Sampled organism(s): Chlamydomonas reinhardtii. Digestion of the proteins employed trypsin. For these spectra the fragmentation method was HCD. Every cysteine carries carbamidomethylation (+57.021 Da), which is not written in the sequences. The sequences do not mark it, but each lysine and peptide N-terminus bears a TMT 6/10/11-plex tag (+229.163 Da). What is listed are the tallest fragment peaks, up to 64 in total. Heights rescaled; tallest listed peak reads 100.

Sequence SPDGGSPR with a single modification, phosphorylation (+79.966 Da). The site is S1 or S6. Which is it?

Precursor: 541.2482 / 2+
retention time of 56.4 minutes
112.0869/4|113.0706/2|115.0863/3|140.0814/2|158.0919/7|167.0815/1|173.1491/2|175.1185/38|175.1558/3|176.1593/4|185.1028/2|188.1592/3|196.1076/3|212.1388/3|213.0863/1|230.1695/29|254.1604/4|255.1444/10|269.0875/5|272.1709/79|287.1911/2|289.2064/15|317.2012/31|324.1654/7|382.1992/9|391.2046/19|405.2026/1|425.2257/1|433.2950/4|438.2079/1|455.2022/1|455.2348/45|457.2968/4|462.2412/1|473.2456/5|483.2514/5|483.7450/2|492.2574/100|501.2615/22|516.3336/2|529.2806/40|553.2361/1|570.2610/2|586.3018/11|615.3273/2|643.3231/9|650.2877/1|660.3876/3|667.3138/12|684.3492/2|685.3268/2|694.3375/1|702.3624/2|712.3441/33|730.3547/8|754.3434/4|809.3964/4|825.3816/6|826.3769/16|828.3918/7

Supporting ion data: b1 at 317.2012, b3 at 529.2806 and b4 at 586.3018. Fit: S6, not S1. The location is S6: SPDGGS[+79.9663]PR.

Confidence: almost certain, 99%
Assigned peaks:
m/z 112.0869: imm(R-NH3)
m/z 158.0919: y1-NH3
m/z 175.1185: y1
m/z 213.0863: internal PD
m/z 230.1695: cleaved tag
m/z 254.1604: y2-H2O
m/z 255.1444: y2-NH3
m/z 272.1709: y2
m/z 289.2064: a1
m/z 317.2012: b1
m/z 455.2348: y5-H3PO4
m/z 492.2574: precursor-H3PO4^2
m/z 529.2806: b3
m/z 570.2610: y6-H3PO4
m/z 586.3018: b4
m/z 615.3273: a5
m/z 643.3231: b5
m/z 667.3138: y7-H3PO4
m/z 712.3441: b6-H3PO4
m/z 809.3964: b7-H3PO4